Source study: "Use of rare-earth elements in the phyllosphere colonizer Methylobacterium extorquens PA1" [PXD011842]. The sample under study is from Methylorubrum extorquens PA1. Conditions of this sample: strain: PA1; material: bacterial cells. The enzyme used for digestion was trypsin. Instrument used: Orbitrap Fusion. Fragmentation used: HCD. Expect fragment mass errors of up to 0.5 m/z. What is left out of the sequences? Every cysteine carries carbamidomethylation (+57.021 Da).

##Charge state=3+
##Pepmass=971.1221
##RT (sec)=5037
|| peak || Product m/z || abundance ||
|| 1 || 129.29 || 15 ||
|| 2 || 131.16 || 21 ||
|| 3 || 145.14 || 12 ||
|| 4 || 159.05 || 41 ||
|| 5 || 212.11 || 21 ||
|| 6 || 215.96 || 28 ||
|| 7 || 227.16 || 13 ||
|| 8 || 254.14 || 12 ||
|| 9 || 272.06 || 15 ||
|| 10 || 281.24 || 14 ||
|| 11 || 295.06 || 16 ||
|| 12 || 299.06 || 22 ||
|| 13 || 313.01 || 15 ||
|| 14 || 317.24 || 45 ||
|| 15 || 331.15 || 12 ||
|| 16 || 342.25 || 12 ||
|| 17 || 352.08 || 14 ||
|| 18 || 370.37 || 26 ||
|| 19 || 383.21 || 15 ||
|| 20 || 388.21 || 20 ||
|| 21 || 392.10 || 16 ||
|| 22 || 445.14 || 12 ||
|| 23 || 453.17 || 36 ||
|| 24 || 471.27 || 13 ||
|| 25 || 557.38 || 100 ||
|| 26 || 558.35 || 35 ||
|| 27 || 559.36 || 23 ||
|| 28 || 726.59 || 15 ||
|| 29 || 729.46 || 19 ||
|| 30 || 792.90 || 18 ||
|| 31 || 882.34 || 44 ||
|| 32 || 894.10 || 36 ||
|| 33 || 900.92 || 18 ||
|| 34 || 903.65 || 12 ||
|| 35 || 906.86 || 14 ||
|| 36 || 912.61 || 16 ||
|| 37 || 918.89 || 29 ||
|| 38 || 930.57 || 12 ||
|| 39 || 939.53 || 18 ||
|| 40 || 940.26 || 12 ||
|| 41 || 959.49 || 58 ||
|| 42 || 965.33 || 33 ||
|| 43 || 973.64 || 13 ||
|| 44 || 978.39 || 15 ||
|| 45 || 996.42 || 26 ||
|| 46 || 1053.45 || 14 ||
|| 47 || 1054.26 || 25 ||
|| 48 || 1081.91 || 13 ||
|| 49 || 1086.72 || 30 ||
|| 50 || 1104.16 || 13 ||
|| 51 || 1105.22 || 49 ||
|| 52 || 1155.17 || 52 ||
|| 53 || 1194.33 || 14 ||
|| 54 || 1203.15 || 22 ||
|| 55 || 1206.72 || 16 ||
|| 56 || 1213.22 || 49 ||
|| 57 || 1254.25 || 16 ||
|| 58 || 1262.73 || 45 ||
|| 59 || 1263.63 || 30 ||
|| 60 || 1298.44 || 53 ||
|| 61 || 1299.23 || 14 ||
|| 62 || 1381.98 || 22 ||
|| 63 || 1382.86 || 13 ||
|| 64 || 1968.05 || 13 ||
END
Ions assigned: 129.29: y1-H2O+ | 131.16: a2+ | 159.05: b2+ | 215.96: b3+ | 299.06: b4-H2O+ | 317.24: b4+ | 331.15: y3+ | 370.37: b5-H2O+ | 388.21: b5+ | 471.27: b6-H2O+ | 557.38: y5+ | 558.35: y5+ isotope | 882.34: y16++ | 918.89: y26+++ | 930.57: y17-H2O++ | 939.53: y17++ | 965.33: precursor-H2O+++ | 973.64: y9+ | 996.42: y18++ or b20-H2O++ | 1053.45: y19++ | 1086.72: y10+ | 1104.16: y20++ | 1203.15: y22-H2O++ | 1206.72: y11-NH3+ | 1262.73: y23++ | 1298.44: y24++ | 1381.98: y13+ | 1382.86: y13+ isotope
Best candidate: SAGTATDTTDLDSFFSAHLAETDPEIAK
Conf.: secure, 99%
Modifications: none
Formula: C125H191N31O49
Explained intensity: 51%
Bonds covered: 13 of 27
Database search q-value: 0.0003
Stretches of unproven order: S1-A2, T6-T8, D10-L11, S13-F15, S16-H18, A20-D23, P24-E25, I26-K28